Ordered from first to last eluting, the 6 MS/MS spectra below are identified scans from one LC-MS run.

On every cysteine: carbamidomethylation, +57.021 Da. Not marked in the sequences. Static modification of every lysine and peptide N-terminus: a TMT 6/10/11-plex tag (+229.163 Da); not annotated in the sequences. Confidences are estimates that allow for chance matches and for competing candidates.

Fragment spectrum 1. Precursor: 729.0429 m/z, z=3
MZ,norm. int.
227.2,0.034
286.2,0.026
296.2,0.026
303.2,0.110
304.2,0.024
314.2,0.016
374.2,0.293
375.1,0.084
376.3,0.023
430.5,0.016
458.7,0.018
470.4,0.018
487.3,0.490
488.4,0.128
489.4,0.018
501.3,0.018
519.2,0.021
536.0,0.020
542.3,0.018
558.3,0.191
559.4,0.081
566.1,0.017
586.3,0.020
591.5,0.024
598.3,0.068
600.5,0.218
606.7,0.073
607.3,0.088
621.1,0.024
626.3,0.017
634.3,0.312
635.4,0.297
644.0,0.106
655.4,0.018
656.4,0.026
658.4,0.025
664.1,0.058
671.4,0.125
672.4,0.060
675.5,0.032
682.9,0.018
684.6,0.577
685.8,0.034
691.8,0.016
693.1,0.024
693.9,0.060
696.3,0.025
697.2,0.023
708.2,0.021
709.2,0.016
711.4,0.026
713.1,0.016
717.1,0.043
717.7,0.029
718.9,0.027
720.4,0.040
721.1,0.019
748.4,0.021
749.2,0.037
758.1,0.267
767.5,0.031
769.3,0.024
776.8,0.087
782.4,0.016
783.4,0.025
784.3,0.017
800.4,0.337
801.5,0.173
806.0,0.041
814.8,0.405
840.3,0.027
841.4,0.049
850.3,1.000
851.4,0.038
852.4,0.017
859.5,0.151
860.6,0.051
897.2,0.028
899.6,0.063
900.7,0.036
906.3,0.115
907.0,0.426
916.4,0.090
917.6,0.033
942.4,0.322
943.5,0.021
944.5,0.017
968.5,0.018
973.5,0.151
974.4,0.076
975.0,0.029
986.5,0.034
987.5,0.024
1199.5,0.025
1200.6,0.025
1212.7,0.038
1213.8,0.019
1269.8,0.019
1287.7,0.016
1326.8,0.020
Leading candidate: AM[+15.9949]ADPQGGPESVELALAQR (0.99)
What each peak is: 303.2 is y2, 374.2 is y3, 487.3 is y4, 558.3 is y5, 671.4 is y6, 800.4 is y7, 899.6 is y8, 986.5 is y9, 1212.7 is y11, 607.3 is y11 2+, 664.1 is y13 2+, 776.8 is y15 2+, 519.2 is b3, 634.3 is b4, 859.5 is b6, 916.4 is b7, 973.5 is b8, 1199.5 is b10, 600.5 is b10 2+, 644.0 is b11 2+, 758.1 is b13 2+, 814.8 is b14 2+, 850.3 is b15 2+, 906.3 is b16 2+, 942.4 is b17 2+, 286.2 is y2-NH3, 684.6 is b12-H2O 2+, 375.1 is y3 13C, 488.4 is y4 13C, 559.4 is y5 13C, 672.4 is y6 13C, 801.5 is y7 13C, 860.6 is b6 13C, 900.7 is y8 13C, 917.6 is b7 13C, 974.4 is b8 13C, 987.5 is y9 13C, 1213.8 is y11 13C

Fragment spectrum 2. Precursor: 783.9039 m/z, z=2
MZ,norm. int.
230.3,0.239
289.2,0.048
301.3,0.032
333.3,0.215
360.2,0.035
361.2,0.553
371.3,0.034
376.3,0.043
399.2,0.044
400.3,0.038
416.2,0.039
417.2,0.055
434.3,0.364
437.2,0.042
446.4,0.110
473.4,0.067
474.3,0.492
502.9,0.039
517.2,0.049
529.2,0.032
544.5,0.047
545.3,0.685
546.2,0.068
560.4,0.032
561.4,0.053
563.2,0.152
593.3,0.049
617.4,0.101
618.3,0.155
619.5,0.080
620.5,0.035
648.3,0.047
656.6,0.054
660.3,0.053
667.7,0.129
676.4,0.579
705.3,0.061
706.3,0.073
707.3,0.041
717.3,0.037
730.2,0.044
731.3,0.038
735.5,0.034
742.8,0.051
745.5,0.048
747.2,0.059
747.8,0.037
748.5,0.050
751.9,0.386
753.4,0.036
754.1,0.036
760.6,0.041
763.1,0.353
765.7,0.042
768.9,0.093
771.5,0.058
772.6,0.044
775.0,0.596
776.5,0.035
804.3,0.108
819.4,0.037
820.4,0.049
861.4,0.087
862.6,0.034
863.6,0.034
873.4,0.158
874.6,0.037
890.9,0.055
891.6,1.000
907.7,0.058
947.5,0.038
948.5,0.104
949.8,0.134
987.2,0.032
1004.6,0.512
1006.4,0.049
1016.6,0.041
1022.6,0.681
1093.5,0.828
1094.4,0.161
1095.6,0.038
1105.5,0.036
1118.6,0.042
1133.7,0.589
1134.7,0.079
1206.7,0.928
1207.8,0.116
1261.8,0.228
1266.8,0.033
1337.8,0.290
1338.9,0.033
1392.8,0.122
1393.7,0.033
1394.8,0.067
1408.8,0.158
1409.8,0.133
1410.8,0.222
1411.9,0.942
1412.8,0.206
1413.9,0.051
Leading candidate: MLAMSQIEQMR (0.99)
What each peak is: 434.3 is y3, 563.2 is y4, 804.3 is y6, 1022.6 is y8, 1093.5 is y9, 1206.7 is y10, 361.2 is b1, 474.3 is b2, 545.3 is b3, 1004.6 is b7, 1133.7 is b8, 1261.8 is b9, 1392.8 is b10, 289.2 is y2-NH3, 416.2 is y3-H2O, 417.2 is y3-NH3, 745.5 is b5-H2O, 333.3 is a1, 446.4 is a2 or y7 2+, 676.4 is y5 or b4, 873.4 is b6-H2O or y7-H2O, 891.6 is y7 or b6, 775.0 is parent-H2O 2+, 1094.4 is y9 13C, 1134.7 is b8 13C, 1207.8 is y10 13C, 1393.7 is b10 13C

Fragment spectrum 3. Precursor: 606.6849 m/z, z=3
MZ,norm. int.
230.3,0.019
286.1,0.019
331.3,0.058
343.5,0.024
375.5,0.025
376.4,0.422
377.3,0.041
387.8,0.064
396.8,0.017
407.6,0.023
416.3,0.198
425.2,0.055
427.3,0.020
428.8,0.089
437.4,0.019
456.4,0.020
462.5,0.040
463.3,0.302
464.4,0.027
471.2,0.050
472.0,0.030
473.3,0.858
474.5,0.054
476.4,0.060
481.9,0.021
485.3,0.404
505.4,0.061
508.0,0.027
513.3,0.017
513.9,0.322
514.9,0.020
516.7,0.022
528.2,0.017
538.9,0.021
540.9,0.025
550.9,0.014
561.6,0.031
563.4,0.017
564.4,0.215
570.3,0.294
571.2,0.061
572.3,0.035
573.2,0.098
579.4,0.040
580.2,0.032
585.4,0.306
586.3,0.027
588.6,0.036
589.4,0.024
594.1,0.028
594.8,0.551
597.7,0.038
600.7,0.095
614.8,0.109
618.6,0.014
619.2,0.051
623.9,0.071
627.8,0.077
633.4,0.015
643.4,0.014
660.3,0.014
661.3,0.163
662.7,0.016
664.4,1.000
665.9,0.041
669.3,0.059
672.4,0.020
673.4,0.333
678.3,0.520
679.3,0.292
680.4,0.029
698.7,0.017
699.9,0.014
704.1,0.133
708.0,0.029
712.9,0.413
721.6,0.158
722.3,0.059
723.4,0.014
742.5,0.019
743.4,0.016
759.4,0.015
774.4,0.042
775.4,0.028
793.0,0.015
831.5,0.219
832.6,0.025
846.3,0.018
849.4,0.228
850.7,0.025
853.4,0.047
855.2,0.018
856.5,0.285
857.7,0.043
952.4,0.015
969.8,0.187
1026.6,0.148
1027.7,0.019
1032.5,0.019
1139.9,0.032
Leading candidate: ILDGNNIGLDTSK (0.99)
What each peak is: 376.4 is y1, 463.3 is y2, 564.4 is y3, 849.4 is y6, 425.2 is y6 2+, 481.9 is y7 2+, 538.9 is y8 2+, 856.5 is b6, 428.8 is b6 2+, 969.8 is b7, 485.3 is b7 2+, 1026.6 is b8, 513.9 is b8 2+, 1139.9 is b9, 570.3 is b9 2+, 678.3 is b11 2+, 661.3 is y4-H2O, 831.5 is y6-H2O, 416.3 is y6-H2O 2+, 712.9 is b12-H2O 2+, 600.7 is parent-H2O 3+, 377.3 is y1 13C, 464.4 is y2 13C, 832.6 is y6-H2O 13C, 1027.7 is b8 13C

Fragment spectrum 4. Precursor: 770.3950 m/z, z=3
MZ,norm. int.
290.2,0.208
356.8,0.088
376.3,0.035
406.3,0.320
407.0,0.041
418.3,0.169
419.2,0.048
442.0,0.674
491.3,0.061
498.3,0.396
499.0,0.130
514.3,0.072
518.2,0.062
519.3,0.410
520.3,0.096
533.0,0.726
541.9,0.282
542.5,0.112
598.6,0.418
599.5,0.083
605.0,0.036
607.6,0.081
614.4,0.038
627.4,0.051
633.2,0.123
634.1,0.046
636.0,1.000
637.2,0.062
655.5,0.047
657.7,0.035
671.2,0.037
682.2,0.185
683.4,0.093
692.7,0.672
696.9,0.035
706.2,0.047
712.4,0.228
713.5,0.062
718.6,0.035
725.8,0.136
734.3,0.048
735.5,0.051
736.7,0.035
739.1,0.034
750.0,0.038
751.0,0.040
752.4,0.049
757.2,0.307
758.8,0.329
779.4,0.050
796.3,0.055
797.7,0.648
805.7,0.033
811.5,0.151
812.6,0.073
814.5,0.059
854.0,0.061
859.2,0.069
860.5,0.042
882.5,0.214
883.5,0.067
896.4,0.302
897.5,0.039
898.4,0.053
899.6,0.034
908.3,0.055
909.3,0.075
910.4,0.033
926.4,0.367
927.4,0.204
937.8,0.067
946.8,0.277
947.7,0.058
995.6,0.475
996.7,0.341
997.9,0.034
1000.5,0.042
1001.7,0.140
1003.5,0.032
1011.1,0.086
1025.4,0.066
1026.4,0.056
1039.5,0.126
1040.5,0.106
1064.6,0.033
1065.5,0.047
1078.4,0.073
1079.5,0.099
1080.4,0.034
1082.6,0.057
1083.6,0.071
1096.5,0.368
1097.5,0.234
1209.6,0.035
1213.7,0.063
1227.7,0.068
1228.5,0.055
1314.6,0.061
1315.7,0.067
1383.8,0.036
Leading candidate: ASPNIVAISMGLEDYTQDR (0.99)
What each peak is: 290.2 is y2, 418.3 is y3, 519.3 is y4, 682.2 is y5, 926.4 is y7, 1039.5 is y8, 1096.5 is y9, 614.4 is y10 2+, 1314.6 is y11, 750.0 is y13 2+, 712.4 is b5, 356.8 is b5 2+, 811.5 is b6, 406.3 is b6 2+, 882.5 is b7, 442.0 is b7 2+, 995.6 is b8, 498.3 is b8 2+, 1082.6 is b9, 541.9 is b9 2+, 1213.7 is b10, 607.6 is b10 2+, 636.0 is b11 2+, 1383.8 is b12, 692.7 is b12 2+, 757.2 is b13 2+, 814.5 is b14 2+, 896.4 is b15 2+, 946.8 is b16 2+, 779.4 is y6-H2O, 908.3 is y7-H2O, 909.3 is y7-NH3, 1079.5 is y9-NH3, 1209.6 is y10-H2O, 533.0 is b9-H2O 2+, 598.6 is b10-H2O 2+, 1001.7 is b17-H2O 2+, 419.2 is y3 13C, 520.3 is y4 13C, 713.5 is b5 13C, 812.6 is b6 13C, 883.5 is b7 13C, 910.4 is y7-NH3 13C, 927.4 is y7 13C, 996.7 is b8 13C, 1040.5 is y8 13C, 1080.4 is y9-NH3 13C, 1097.5 is y9 13C

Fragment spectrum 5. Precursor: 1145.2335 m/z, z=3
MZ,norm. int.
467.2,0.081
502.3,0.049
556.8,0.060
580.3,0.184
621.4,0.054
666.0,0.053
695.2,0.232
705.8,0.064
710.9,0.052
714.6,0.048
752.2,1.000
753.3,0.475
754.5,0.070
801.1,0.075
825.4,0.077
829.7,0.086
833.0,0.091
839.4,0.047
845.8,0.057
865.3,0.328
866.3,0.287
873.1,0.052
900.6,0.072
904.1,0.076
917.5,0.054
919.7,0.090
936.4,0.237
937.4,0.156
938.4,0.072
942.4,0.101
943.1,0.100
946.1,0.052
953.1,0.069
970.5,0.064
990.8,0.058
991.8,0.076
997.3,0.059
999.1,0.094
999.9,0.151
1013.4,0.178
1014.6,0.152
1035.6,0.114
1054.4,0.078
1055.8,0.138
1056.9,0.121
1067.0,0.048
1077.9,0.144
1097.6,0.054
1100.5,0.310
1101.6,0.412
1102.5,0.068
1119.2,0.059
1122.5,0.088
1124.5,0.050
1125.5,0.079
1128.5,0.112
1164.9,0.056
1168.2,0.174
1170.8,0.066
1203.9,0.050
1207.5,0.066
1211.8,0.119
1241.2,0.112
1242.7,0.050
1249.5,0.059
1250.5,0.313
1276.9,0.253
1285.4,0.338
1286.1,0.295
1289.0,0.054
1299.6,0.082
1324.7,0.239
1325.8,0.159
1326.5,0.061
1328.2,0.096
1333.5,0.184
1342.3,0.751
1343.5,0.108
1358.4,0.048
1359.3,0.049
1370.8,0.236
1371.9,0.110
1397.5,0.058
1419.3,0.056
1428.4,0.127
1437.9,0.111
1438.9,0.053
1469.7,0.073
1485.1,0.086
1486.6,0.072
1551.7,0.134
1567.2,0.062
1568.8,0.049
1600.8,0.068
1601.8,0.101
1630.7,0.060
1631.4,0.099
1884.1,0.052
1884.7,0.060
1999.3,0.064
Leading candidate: SANYCSTSPTSNTGILLLCEVALGDLYER (0.99)
What each peak is: 467.2 is y3, 580.3 is y4, 695.2 is y5, 752.2 is y6, 865.3 is y7, 936.4 is y8, 1035.6 is y9, 1324.7 is y11, 1437.9 is y12, 917.5 is y16 2+, 1119.2 is y20 2+, 502.3 is b3, 825.4 is b5, 1013.4 is b7, 1100.5 is b8, 1600.8 is b13, 829.7 is b14 2+, 942.4 is b16 2+, 999.1 is b17 2+, 1055.8 is b18 2+, 1249.5 is b21 2+, 1285.4 is b22 2+, 753.3 is y6 13C, 937.4 is y8 13C, 1325.8 is y11 13C, 1438.9 is y12 13C

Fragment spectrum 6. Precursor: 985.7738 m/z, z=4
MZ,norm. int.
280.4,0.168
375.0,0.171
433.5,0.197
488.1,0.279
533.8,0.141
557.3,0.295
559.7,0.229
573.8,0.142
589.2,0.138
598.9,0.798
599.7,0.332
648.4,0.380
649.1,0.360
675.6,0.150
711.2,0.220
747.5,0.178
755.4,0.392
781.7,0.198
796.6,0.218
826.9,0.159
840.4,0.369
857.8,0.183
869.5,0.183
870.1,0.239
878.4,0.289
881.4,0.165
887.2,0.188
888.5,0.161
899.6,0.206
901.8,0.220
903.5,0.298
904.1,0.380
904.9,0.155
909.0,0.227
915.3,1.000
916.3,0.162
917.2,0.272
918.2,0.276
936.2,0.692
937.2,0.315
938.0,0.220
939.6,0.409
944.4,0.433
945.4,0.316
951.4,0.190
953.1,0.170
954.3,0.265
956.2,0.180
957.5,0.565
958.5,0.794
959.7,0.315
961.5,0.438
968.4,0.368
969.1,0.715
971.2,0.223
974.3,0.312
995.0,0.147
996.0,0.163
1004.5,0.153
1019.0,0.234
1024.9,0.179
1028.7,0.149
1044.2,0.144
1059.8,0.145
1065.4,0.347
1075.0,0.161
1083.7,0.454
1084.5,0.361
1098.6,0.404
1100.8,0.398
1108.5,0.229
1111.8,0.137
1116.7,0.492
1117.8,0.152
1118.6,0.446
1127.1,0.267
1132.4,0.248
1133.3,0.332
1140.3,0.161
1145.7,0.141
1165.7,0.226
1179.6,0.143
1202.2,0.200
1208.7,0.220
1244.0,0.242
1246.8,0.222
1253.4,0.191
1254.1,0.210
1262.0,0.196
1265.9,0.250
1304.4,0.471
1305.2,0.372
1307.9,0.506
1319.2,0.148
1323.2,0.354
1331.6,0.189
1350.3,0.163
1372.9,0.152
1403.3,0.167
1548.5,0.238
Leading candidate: ICAILDPALVDVNSINLNVNQTSECPLTSAILSR (0.90)
What each peak is: 375.0 is y3, 488.1 is y4, 747.5 is y7, 957.5 is y9, 888.5 is y16 2+, 1265.9 is y23 2+, 1323.2 is y24 2+, 1372.9 is y25 2+, 915.3 is b6, 1132.4 is b19 2+, 1304.4 is b22 2+, 1403.3 is b24-H2O 2+, 916.3 is b6 13C

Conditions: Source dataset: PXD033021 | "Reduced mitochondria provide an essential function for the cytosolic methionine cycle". The sample is from Paratrimastix pyriformis. Experimental condition: material: cells; tmt channels: differential centrifugation subcellular fractions (LOPIT). Digested with trypsin. For these measurements the instrument was Orbitrap Fusion and fragmentation was done by CID. Expect fragment mass errors of up to 0.5 m/z.